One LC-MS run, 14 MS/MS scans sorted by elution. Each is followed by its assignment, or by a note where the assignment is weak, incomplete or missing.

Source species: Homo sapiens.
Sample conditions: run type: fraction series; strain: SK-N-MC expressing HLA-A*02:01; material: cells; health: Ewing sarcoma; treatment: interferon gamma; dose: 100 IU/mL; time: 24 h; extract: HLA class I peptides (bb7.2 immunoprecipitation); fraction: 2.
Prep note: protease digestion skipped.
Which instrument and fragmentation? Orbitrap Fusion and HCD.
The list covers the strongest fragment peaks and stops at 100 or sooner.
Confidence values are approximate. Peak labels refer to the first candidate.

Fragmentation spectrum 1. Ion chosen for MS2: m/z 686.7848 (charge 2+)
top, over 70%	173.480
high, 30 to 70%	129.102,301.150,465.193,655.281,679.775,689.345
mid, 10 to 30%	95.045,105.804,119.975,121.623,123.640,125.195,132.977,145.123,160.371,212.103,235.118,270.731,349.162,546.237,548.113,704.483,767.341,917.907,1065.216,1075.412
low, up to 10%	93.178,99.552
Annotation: no assignments
Candidate sequences: no peptide assigned

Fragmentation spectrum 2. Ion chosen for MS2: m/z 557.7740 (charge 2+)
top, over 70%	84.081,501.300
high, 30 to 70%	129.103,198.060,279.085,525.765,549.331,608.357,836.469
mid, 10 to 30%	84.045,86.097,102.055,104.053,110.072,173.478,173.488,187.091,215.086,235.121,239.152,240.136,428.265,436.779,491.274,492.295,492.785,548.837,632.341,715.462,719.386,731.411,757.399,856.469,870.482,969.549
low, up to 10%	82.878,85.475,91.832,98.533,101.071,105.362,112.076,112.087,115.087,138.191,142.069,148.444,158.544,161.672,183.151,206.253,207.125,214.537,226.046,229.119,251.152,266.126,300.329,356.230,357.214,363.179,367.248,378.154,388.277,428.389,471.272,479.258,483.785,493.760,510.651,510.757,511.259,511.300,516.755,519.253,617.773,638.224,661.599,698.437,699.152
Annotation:
- 511.30: y4
- 608.36: y5
- 836.47: y7
- 279.09: b2
- 378.15: b3
- 356.23: y3-18
- 357.21: y3-17
- 719.39: y6-18
- 215.09: b2-64
- 84.05: E-18 immonium
- 84.08: K-17 immonium
- 101.07: Q immonium
- 102.06: E immonium
- 104.05: M immonium
- 110.07: H immonium
Candidate sequences:
#1 MM[Oxidation]VEPHQKV | 0.40
#2 M[Oxidation]MVEPHQKV | 0.35

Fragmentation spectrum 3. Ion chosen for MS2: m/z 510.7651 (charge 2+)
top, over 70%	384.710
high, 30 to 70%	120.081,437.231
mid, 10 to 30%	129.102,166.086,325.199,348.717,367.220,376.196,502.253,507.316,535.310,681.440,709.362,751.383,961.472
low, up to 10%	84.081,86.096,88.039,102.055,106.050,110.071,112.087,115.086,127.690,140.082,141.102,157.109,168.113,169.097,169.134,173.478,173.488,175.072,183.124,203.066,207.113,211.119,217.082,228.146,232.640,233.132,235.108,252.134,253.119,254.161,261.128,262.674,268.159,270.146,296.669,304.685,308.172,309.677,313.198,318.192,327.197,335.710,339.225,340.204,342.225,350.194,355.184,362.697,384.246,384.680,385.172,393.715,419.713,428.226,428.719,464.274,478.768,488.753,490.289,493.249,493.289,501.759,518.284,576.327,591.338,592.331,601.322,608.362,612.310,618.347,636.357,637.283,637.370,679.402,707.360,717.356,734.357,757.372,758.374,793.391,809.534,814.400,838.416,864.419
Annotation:
- 166.09: y1
- 253.12: y2
- 637.28: y6
- 793.39: y7
- 864.42: y8
- 228.15: b2
- 384.25: b3
- 327.20: b6^2+
- 384.71: b7^2+
- 428.23: b8^2+
- 235.11: y2-18
- 211.12: b2-17
- 367.22: b3-17
- 464.27: b4-17
- 232.64: b4-17^2+
- 535.31: b5-17
- 268.16: b5-17^2+
- 636.36: b6-17
- 318.19: b6-18^2+
- 751.38: b7-17
- 376.20: b7-17^2+
- 838.42: b8-17
- 419.71: b8-17^2+
- 501.76: precursor-18^2+
- 502.25: precursor-17^2+
- 141.10: PA-28 internal
- 169.10: PA internal
- 175.07: DS-28 internal
- 203.07: DS internal
- 217.08: TD internal
- 252.13: PAT-18 internal
- 254.16: RP internal
- 270.15: PAT internal
- 325.20: ARP internal
- 385.17: PATD internal
- 88.04: D immonium
- 112.09: R-17 immonium
- 120.08: F immonium
Candidate sequences:
#1 RARPATDSF | 0.95
Theoretical neutral mass: 1019.5148 Da
Matched intensity: 54%
Bond coverage: 6 of 8

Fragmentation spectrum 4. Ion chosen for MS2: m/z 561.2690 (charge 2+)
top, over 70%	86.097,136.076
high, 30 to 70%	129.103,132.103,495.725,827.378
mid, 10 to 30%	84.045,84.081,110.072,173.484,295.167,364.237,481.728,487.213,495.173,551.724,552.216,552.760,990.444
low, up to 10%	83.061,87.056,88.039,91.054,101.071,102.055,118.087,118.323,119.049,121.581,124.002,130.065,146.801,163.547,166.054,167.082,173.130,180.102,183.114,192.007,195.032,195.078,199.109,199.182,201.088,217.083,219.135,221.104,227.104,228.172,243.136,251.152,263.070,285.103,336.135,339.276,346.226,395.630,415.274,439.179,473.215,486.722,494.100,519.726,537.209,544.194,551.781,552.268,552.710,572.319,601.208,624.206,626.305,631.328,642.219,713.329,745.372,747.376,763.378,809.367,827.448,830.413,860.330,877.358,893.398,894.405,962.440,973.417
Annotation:
- 132.10: y1
- 295.17: y2
- 364.24: b3
- 626.31: b5
- 713.33: b6
- 827.38: b7
- 990.44: b8
- 495.73: b8^2+
- 877.36: y7-18
- 439.18: y7-18^2+
- 346.23: b3-18
- 763.38: b7-64
- 809.37: b7-18
- 973.42: b8-17
- 486.72: b8-18^2+
- 487.21: b8-17^2+
- 199.18: a2
- 552.27: precursor-18^2+
- 552.76: precursor-17^2+
- 251.15: LH internal
- 263.07: M[Oxidation]D internal
- 285.10: HM[Oxidation] internal
- 86.10: L/I immonium
- 87.06: N immonium
- 88.04: D immonium
- 110.07: H immonium
- 136.08: Y immonium
Candidate sequences:
#1 ILHM[Oxidation]DSNYL | 0.85
Theoretical neutral mass: 1120.5223 Da
Matched intensity: 58%
Bond coverage: 5 of 8

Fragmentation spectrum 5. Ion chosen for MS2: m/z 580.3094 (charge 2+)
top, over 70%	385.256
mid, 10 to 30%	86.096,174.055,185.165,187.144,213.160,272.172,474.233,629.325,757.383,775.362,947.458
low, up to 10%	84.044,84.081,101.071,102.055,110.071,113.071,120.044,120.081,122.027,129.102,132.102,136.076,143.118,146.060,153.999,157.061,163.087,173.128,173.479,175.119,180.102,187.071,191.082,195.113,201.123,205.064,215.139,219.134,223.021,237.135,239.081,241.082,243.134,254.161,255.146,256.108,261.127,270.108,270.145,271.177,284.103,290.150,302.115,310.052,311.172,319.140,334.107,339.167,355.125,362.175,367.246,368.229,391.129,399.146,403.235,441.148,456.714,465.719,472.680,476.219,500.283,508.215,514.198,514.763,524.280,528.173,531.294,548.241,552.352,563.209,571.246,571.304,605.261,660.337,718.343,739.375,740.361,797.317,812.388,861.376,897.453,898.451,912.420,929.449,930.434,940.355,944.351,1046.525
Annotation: no assignments
Candidate sequences: none found

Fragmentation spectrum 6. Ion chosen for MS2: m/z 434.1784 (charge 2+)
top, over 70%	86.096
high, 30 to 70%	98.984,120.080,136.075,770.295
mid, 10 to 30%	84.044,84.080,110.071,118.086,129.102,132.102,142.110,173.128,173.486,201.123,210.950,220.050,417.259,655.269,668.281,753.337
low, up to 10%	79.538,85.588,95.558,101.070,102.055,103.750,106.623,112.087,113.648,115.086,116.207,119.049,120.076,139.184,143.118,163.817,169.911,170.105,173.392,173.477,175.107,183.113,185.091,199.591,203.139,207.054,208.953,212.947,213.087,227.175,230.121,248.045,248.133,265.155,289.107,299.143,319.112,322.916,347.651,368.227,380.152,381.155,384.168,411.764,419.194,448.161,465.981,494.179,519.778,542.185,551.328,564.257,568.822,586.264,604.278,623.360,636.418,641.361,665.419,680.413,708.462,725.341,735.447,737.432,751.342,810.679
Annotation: no assignments
Candidate sequences: unknown

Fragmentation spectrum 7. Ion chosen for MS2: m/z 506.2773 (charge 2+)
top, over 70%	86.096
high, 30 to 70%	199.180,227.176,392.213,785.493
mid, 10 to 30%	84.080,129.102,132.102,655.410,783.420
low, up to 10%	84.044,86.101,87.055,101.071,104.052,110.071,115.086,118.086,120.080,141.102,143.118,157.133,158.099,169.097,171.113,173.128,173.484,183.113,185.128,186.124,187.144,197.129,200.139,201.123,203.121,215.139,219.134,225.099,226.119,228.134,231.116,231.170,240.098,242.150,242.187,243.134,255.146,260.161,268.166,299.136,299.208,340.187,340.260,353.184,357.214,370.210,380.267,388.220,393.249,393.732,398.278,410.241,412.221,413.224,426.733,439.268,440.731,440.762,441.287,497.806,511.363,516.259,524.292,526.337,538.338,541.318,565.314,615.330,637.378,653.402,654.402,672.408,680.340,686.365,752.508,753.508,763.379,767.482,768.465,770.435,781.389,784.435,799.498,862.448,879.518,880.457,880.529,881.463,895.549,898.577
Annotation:
- 132.10: y1
- 231.17: y2
- 784.44: y7
- 228.13: b2
- 565.31: b5
- 680.34: b6
- 781.39: b7
- 880.46: b8
- 440.73: b8^2+
- 340.19: y6-18^2+
- 763.38: b7-18
- 862.45: b8-18
- 87.06: a1
- 200.14: a2
- 86.10: L/I immonium
- 110.07: H immonium
- 881.46: b8 isotope
Candidate sequences:
#1 NLSHLDTVL | 0.65
Probably mixed in: ILLGKVQQL [z=2] - b2 227.18, y2 260.16, b3 340.26, y3 388.22, y6 672.41, b7 752.51, y7 785.49, y8 898.58

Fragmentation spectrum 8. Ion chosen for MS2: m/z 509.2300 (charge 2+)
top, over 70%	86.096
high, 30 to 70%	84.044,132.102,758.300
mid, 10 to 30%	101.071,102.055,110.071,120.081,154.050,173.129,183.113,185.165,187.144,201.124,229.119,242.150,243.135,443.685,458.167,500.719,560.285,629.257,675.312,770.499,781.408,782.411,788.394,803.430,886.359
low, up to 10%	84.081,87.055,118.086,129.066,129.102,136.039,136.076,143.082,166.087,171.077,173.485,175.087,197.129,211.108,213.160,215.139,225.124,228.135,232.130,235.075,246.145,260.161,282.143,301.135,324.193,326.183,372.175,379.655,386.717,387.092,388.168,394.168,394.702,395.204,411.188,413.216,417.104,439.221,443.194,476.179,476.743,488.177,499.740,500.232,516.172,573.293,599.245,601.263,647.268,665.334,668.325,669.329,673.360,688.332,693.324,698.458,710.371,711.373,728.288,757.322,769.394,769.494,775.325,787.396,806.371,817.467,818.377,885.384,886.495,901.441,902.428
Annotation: no assignments
Candidate sequences: not identified
Several fragments fit a peptide of similar m/z: EVIDFSHGL [z=2] - y1 132.10, b2 229.12, y3 326.18, y4 413.22, y5 560.29, y6 675.31, y7 788.39

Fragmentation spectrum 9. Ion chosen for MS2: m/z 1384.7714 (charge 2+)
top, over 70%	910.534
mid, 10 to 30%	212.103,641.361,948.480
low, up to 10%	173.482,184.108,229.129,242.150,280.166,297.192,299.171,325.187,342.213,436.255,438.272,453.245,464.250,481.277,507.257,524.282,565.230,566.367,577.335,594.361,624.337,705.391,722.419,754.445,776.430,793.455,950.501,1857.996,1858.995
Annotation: no assignments
Candidate sequences: unassigned

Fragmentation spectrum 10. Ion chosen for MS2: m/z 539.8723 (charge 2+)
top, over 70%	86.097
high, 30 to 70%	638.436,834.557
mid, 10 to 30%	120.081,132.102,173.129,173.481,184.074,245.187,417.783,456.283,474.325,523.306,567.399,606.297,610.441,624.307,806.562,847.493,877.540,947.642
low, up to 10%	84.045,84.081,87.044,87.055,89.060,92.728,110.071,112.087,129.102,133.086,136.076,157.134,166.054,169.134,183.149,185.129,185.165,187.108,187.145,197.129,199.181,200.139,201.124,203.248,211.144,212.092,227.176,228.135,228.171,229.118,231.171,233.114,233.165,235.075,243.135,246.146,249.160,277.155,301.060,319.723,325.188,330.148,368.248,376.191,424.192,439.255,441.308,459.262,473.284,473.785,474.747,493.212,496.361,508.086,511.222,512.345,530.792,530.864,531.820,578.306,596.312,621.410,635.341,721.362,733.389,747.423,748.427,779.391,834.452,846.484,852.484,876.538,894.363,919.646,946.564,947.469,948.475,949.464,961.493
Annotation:
- 132.10: y1
- 245.19: y2
- 441.31: y4
- 512.35: y5
- 496.36: b4
- 567.40: b5
- 638.44: b6
- 319.72: b6^2+
- 368.25: b7^2+
- 834.56: b8
- 417.78: b8^2+
- 947.64: b9
- 474.33: b9^2+
- 227.18: y2-18
- 621.41: b6-17
- 610.44: a6
- 806.56: a8
- 919.65: a9
- 530.86: precursor-18^2+
- 157.13: LA-28 internal
- 169.13: PV-28 internal
- 185.13: LA internal
- 197.13: PV internal
- 86.10: L/I immonium
- 112.09: R-17 immonium
Candidate sequences:
#1 RLLLAAPVLL | 0.95
Theoretical neutral mass: 1077.7274 Da
Matched intensity: 53%
Bond coverage: 6 of 9
Probably mixed in: YIM[Oxidation]SLPLNL [z=2] - y2 246.15, b2 277.16, b3 424.19, y4 456.28, b4 511.22, b5 624.31, b6 721.36

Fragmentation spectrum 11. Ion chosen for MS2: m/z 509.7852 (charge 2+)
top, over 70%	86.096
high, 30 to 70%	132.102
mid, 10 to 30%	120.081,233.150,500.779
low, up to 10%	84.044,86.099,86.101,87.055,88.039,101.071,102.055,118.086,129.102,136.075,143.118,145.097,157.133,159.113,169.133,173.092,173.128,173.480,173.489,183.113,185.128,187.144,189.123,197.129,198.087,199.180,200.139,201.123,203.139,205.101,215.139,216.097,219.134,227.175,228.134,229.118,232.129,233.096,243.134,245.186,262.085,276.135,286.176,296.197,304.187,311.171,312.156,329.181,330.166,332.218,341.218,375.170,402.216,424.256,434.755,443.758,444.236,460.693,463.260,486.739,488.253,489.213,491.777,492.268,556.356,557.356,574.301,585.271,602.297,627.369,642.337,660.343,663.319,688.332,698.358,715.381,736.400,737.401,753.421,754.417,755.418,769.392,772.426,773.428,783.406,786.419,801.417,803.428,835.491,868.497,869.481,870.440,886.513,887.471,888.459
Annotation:
- 132.10: y1
- 233.15: y2
- 304.19: y3
- 228.13: b2
- 375.17: b3
- 489.21: b4
- 602.30: b5
- 715.38: b6
- 786.42: b7
- 887.47: b8
- 215.14: y2-18
- 286.18: y3-18
- 627.37: y6-17
- 773.43: y7-18
- 886.51: y8-18
- 311.17: b3-64
- 585.27: b5-17
- 698.36: b6-17
- 769.39: b7-17
- 870.44: b8-17
- 87.06: a1
- 200.14: a2
- 574.30: a5
- 500.78: precursor-18^2+
- 145.10: AT-28 internal
- 157.13: IA-28 internal
- 173.09: AT internal
- 185.13: IA internal
- 199.18: LI-28 internal
- 227.18: LI internal
- 262.09: M[Oxidation]N internal
- 341.22: NLI internal
- 488.25: LM[Oxidation]NL internal
- 86.10: L/I immonium
Candidate sequences:
#1 NLM[Oxidation]NLIATI | 0.98
Theoretical neutral mass: 1017.5529 Da
Matched intensity: 63%
Bond coverage: 7 of 8

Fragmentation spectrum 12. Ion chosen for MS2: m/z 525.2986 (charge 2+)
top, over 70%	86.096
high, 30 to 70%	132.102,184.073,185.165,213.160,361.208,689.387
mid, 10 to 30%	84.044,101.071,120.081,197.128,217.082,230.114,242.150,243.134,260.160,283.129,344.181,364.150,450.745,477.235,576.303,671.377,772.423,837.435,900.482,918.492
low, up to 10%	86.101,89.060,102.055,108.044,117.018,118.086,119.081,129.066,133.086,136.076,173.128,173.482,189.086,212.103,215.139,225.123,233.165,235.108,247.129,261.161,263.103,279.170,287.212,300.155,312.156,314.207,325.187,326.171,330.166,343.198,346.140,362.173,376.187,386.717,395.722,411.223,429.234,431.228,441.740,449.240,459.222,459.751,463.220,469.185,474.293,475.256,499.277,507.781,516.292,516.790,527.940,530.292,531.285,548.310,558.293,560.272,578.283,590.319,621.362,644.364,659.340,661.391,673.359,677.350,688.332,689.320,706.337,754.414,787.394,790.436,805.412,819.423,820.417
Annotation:
- 132.10: y1
- 260.16: y2
- 361.21: y3
- 474.29: y4
- 621.36: y5
- 243.13: b2
- 330.17: b3
- 429.23: b4
- 576.30: b5
- 689.39: b6
- 790.44: b7
- 918.49: b8
- 242.15: y2-18
- 343.20: y3-18
- 344.18: y3-17
- 225.12: b2-18
- 312.16: b3-18
- 411.22: b4-18
- 558.29: b5-18
- 671.38: b6-18
- 772.42: b7-18
- 900.48: b8-18
- 102.06: a1
- 215.14: a2
- 548.31: a5
- 661.39: a6
- 516.29: precursor-18^2+
- 212.10: TQ-18 internal
- 230.11: TQ internal
- 233.17: FL-28 internal
- 261.16: FL internal
- 84.04: E-18 immonium
- 86.10: L/I immonium
- 101.07: Q immonium
- 120.08: F immonium
- 516.79: precursor-18^2+ isotope
Candidate sequences:
#1 EISVFLTQL | 0.65
#2 EISVFLQTL | 0.10

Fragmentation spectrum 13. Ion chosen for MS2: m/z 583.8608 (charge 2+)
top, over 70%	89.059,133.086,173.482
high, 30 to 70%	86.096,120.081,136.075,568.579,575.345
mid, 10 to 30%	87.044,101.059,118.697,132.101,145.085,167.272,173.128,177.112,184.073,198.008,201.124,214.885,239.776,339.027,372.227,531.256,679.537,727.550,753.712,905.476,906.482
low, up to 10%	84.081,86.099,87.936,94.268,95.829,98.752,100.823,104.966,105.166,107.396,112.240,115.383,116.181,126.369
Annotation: no assignments
Candidate sequences: unknown

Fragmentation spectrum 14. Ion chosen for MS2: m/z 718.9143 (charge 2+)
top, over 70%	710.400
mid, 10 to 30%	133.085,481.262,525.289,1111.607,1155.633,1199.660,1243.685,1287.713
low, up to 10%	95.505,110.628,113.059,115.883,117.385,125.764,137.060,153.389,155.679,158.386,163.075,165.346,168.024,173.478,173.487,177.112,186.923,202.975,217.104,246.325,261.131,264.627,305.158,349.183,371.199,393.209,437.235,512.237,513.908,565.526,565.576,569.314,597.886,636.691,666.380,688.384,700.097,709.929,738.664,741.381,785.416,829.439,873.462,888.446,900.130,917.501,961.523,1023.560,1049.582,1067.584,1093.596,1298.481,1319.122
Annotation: no assignments
Candidate sequences: none found